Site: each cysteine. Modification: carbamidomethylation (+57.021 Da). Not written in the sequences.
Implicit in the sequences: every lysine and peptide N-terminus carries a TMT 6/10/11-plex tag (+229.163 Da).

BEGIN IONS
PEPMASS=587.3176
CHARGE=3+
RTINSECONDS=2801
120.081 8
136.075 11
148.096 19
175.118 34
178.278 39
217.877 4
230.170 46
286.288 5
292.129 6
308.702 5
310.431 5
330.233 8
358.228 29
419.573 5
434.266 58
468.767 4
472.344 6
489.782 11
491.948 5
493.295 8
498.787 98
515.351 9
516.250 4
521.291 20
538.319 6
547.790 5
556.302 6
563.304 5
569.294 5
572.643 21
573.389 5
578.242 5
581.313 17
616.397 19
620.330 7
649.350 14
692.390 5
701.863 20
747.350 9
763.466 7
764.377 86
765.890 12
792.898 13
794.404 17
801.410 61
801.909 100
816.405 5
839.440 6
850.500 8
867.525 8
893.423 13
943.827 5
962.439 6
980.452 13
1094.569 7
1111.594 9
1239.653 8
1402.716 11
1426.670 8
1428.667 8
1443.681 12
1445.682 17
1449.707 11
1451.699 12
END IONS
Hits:
#1 QYQDESFTKR (very high)
Molecular formula: C72[13C]8H124N18[15N]2O24
Calculated monoisotopic mass: 1758.9306 Da
Precursor error: +0.2 ppm
Intensity explained: 59%
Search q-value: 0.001
Measured neutral mass: 1758.931 Da
Order not shown by the fragments: F7-K9
Labelled peaks:
  175.118 y1
  867.525 y5
  434.266 y5 2+
  498.787 y6 2+
  1111.594 y7
  556.302 y7 2+
  1239.653 y8
  620.330 y8 2+
  1402.716 y9
  701.863 y9 2+
  358.228 b1
  521.291 b2
  649.350 b3
  764.377 b4
  893.423 b5
  980.452 b6
  515.351 y2-NH3
  616.397 y3-NH3
  308.702 y3-NH3 2+
  763.466 y4-NH3
  850.500 y5-NH3
  489.782 y6-H2O 2+
  1094.569 y7-NH3
  547.790 y7-NH3 2+
  747.350 b4-NH3
  962.439 b6-H2O
  330.233 a1
  493.295 a2
  581.313 parent-H2O 3+
  292.129 int. YQ
  120.081 immonium F
  136.075 immonium Y
  230.170 tag ion

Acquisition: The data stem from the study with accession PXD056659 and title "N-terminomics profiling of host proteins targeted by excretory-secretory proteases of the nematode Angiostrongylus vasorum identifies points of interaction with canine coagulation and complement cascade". Organisms in this study: Canis lupus familiaris and Angiostrongylus vasorum. The proteins underwent trypsin digestion. For these measurements the instrument was Orbitrap Fusion Lumos and fragmentation was done by HCD.